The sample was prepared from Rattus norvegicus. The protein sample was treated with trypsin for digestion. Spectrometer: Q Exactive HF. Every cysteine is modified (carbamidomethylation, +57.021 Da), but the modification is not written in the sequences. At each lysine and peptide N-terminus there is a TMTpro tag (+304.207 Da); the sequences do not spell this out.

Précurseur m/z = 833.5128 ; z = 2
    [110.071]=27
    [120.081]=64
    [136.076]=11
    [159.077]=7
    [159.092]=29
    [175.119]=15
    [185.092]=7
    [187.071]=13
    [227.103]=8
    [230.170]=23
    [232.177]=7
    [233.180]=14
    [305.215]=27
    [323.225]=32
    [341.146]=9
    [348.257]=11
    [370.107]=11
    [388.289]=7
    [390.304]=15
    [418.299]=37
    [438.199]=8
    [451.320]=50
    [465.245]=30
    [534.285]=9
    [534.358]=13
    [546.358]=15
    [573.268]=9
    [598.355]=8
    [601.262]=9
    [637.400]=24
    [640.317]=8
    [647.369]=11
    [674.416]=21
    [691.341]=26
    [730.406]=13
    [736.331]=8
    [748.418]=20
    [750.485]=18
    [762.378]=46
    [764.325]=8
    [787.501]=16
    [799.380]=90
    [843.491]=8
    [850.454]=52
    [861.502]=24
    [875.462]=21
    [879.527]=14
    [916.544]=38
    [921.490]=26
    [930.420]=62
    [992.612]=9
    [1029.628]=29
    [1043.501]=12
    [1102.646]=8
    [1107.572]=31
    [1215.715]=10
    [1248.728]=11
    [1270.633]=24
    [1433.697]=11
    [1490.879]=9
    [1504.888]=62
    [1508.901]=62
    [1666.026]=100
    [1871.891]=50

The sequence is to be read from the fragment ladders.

The precursor's neutral mass is 1665.011 Da, given m/z 833.5128 and charge 2+.

y fragments, read from the C-terminus, starting with one water and one proton (19.018):
y1 451.320: +432.302 = K(+304.21)
y2 637.400: +186.080 = W
y3 750.485: +113.085 = L/I
y4 879.527: +129.042 = E
y5 992.612: +113.085 = L/I
y7 1248.728: +256.116 = maybe Q + Q
Last y ion to MH+: 417.29 = L/I with the terminal +304.21

b ladder (N-terminus first), start = proton (1.007):
b1 418.299: +417.292 = L/I with the terminal +304.21
b2 546.358: +128.059 = Q
b3 674.416: +128.058 = Q
b4 787.501: +113.085 = L/I
b5 916.544: +129.043 = E
b6 1029.628: +113.084 = L/I
b7 1215.715: +186.087 = W
Last b ion to MH+ minus water: 432.29 = K(+304.21)

Record: peptide IQQLELWK, matched; mass 1665.011 Da, calculated. Note that the steps do not separate L from I.

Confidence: high
Fragment matches: 1666.026 is precursor, 451.320 is y1, 916.544 is b5, 418.299 is b1, 159.092 is W immonium, 1029.628 is b6, 305.215 is intact tag, 637.400 is y2, 674.416 is b3, 750.485 is y3, 787.501 is b4, 390.304 is a1, 546.358 is b2, 879.527 is y4, 1248.728 is y7, 1215.715 is b7, 992.612 is y5